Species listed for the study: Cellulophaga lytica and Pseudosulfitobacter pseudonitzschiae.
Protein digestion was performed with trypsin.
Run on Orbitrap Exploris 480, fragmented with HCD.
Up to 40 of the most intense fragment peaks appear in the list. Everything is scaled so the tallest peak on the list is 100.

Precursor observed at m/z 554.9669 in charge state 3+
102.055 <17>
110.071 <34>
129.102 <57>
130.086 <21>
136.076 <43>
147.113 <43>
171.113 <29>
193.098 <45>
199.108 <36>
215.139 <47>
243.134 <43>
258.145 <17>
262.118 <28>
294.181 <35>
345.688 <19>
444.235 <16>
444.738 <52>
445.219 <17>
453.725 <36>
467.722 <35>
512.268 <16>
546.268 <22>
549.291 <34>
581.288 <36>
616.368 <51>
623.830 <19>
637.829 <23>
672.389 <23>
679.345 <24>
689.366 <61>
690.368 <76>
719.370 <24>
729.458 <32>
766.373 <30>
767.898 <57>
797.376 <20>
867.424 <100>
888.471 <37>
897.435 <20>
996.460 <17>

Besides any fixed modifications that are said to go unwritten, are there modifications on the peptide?
No.

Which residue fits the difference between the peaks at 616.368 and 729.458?
With a residue mass of 113.084, leucine or isoleucine (L/I) matches the gap of 113.090.

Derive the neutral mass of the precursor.
The m/z less the proton mass (1.00728), all multiplied by 3, is 1661.879 Da.

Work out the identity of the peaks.
imm E 102.055
imm H 110.071
y1-H2O 129.102
y1-NH3 130.086
y1 147.113
y2-H2O 258.145
b9²⁺ 467.722
y15³⁺ 512.268
prec-NH3³⁺ 549.291
b12²⁺ 581.288
y6 616.368
b13²⁺ 637.829
y14²⁺ 719.370
y7 729.458
y15²⁺ 767.898
b8 797.376

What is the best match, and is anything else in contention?
KPDGVENGHIGGILEK
Probability: 0.99